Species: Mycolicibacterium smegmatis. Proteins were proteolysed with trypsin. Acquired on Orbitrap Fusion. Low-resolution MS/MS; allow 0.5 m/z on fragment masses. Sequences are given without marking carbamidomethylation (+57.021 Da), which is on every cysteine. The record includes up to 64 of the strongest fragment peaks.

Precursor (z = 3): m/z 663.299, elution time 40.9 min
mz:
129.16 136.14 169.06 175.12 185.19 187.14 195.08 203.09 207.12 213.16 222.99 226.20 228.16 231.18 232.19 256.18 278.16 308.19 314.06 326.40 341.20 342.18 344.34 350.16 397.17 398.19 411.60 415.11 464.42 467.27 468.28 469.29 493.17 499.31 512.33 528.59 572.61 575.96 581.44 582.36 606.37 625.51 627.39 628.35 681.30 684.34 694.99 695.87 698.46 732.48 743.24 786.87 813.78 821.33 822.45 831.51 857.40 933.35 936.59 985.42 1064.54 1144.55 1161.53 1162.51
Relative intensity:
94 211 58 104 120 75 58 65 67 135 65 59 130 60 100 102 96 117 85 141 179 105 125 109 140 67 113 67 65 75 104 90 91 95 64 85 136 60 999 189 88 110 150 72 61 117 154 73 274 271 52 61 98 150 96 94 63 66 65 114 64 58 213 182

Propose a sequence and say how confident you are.
VRQDAGADGDASFGEYAMK
Estimated probability: 0.99

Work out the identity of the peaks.
136.14: Y immonium
175.12: y(3)++
228.16: a(2)
256.18: b(2)
278.16: y(2)
350.16: b(7)++ or y(6)++
493.17: b(10)++ or y(9)-H2O++
499.31: b(4)
512.33: y(4)
572.61: b(12)++
627.39: b(6)
628.35: b(6) iso1
698.46: y(6) or b(7)
985.42: b(10)

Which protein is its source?
3'-phosphoadenosine 5'-phosphosulfate sulfotransferase (PAPS reductase)/FAD synthetase (MSMEI_1210, I7G3E1), residues 220 to 238; number of other genes with the same peptide: 1.

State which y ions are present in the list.
y2, y3 and y4.

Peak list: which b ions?
b2, b4, b6, b10 and b12.